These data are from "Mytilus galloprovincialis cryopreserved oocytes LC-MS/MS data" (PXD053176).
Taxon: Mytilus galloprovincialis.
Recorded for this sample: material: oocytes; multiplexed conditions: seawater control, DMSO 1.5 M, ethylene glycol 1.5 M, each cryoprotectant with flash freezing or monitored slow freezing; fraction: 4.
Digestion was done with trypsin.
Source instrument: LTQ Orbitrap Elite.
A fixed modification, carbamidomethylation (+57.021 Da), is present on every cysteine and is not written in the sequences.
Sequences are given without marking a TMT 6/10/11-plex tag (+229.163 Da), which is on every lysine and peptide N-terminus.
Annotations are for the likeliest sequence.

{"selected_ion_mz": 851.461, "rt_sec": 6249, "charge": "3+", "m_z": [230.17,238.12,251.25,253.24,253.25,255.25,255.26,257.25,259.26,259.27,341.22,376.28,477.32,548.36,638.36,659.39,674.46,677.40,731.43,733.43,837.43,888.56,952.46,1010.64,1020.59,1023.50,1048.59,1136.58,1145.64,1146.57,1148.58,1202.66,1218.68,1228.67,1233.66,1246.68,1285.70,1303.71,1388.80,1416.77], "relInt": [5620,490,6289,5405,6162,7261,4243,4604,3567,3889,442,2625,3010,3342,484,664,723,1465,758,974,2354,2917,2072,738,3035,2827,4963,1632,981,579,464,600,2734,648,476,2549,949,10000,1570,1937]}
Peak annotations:
376.28  y1 +K
477.32  y2 +T
548.36  y3 +A
677.40  y4 +E
837.43  y5 +C
952.46  y6 +D
1023.50  y7 +A
1136.58  y8 +L
674.46  b2 +SK
888.56  b4 +VD
1048.59  b5 +C
1145.64  b6 +P
1246.68  b7 +T
1303.71  b8 +G
659.39  y4-H2O
1228.67  b7-H2O
1285.70  b8-H2O
1020.59  a5
230.17  whole tag
Match: SKVDCPTGILADCEATK
ID confidence: very strong, 99%
PTMs: only the fixed ones; Chemical formula: C100[13C]12H189N24[15N]3O35S2; Matched intensity: 49%; From protein: Metabotropic glutamate receptor 2/3 (MGAL_10B023815, A0A8B6FUF6); Protein's organism: Mytilus galloprovincialis; Observed mass: 2551.361 Da; Residues the ladder does not order: S1-K2, V3-D4